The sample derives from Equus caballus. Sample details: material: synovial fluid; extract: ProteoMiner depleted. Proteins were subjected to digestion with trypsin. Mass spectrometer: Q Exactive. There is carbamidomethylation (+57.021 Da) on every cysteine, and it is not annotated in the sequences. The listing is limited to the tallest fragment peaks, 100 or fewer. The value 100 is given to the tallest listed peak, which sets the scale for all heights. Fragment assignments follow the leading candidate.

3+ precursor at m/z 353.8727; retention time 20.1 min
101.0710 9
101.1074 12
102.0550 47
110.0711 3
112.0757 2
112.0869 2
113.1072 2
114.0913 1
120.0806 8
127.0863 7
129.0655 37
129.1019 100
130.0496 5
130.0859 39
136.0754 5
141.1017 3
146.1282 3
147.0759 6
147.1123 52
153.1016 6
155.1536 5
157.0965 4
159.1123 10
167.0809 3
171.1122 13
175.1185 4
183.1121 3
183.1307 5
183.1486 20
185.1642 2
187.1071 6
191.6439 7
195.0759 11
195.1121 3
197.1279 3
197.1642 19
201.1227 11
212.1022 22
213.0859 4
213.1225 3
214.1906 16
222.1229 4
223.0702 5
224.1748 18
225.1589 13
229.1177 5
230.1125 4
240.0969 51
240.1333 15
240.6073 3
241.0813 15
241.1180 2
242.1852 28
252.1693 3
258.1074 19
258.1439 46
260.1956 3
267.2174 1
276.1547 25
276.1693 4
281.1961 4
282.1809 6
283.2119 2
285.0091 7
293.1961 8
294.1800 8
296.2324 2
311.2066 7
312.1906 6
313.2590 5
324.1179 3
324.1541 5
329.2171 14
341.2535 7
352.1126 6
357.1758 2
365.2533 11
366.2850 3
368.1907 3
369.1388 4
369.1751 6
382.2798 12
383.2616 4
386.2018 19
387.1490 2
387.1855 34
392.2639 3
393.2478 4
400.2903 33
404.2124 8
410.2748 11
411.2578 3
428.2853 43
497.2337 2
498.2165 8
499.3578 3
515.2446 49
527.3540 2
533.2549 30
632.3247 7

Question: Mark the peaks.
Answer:
* 101.0710 = Imm-Q
* 101.1074 = a1
* 102.0550 = Imm-E
* 129.1019 = y1-H2O
* 130.0859 = y1-NH3
* 147.1123 = y1
* 159.1123 = int. SV-CO
* 183.1121 = int. LS-H2O
* 187.1071 = int. SV
* 201.1227 = int. LS
* 214.1906 = a2
* 224.1748 = b2-H2O
* 225.1589 = b2-NH3
* 229.1177 = int. VE
* 230.1125 = int. EQ-CO
* 240.0969 = int. EQ-H2O
* 242.1852 = b2
* 258.1074 = int. EQ
* 258.1439 = y2-H2O
* 276.1547 = y2
* 311.2066 = b3-H2O
* 312.1906 = b3-NH3
* 329.2171 = b3
* 357.1758 = int. VEQ
* 369.1388 = int. EQE-H2O
* 386.2018 = y3-H2O
* 387.1490 = int. EQE
* 387.1855 = y3-NH3
* 400.2903 = a4
* 404.2124 = y3
* 410.2748 = b4-H2O
* 411.2578 = b4-NH3
* 428.2853 = b4
* 499.3578 = a5
* 515.2446 = y4-H2O
* 527.3540 = b5
* 533.2549 = y4
* 632.3247 = y5

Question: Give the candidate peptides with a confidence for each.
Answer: KLSVVEQEK (0.99)

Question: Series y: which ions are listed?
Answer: y1, y2, y3, y4 and y5.

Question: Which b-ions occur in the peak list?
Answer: b2, b3, b4 and b5.

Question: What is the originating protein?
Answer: phosphopyruvate hydratase (ENO1, A0A3Q2IEM4), residues 204 to 212.